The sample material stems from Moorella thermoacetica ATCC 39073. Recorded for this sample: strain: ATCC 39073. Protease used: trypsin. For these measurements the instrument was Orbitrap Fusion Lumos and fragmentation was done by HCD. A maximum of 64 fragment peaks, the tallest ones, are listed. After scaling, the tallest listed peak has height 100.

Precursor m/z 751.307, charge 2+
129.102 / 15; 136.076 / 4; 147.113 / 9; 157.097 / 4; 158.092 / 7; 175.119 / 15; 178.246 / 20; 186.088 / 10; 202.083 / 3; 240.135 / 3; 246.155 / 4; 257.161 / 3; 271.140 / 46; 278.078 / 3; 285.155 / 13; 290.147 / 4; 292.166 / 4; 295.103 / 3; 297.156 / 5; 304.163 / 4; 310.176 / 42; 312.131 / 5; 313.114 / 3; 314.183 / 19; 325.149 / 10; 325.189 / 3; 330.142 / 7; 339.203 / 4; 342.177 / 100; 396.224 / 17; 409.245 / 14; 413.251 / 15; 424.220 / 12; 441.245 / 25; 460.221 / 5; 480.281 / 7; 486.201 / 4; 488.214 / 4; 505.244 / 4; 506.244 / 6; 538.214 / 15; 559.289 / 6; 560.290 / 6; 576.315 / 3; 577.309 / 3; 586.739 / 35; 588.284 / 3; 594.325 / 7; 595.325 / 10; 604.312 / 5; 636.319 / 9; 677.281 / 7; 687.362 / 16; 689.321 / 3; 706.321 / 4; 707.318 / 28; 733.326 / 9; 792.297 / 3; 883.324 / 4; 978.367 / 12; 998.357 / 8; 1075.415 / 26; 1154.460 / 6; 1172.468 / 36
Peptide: NSQPPGEDEEEDR
Assignment confidence: 99%
Modified residues: none; Chemical formula: C58H88N18O29; Calculated mass: 1500.5965 Da; Matched intensity: 25%; Cleavages seen: 8 of 12; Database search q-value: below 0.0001
Peak identities:
y1 +R	175.119
y2 +D	290.147
y5 +EEE	677.281
y6 +D	792.297
y8 +GE	978.367
y9 +P	1075.415
y9(2+)	538.214
y10 +P	1172.468
y10(2+)	586.739
b2 +NS	202.083
b3 +Q	330.142
y1-NH3	158.092
y10-H2O	1154.460
b3-H2O	312.131
b3-NH3	313.114
b5-H2O	506.244